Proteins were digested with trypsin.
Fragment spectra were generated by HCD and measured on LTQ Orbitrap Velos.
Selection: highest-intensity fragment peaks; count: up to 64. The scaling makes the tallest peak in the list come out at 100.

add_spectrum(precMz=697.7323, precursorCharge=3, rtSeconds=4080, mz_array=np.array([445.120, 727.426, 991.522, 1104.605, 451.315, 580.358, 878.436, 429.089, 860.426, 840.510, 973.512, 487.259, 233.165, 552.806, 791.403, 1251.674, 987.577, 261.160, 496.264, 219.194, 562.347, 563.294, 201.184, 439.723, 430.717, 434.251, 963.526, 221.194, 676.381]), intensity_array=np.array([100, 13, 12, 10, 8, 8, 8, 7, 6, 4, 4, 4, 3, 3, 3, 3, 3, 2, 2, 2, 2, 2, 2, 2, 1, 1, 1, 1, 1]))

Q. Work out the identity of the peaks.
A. y1 = 451.315 | y2 = 580.358 | y3 = 727.426 | y4 = 840.510 | y5 = 987.577 | b1 = 434.251 | b2 = 563.294 | b3 = 676.381 | b4 = 791.403 | b5 = 878.436 | b6 = 991.522 | b7 = 1104.605 | b8 = 1251.674 | y2-H2O = 562.347 | b5-H2O = 860.426 | b6-H2O = 973.512 | a6 = 963.526

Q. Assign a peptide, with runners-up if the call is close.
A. (+304.21)-EELDSILFLFEK(+304.21) [99%]

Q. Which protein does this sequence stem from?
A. Ral GTPase-activating protein subunit alpha-2 (Ralgapa2, P86411, Rattus norvegicus), residues 80 to 91 (shared; other genes: 1).

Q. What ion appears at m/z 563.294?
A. The annotation at m/z 563.294 is b2, which stands for the first 2 residues (EE), charge 1+.

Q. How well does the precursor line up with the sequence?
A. Using the theoretical m/z of 697.7326, one obtains an error of -0.5 ppm.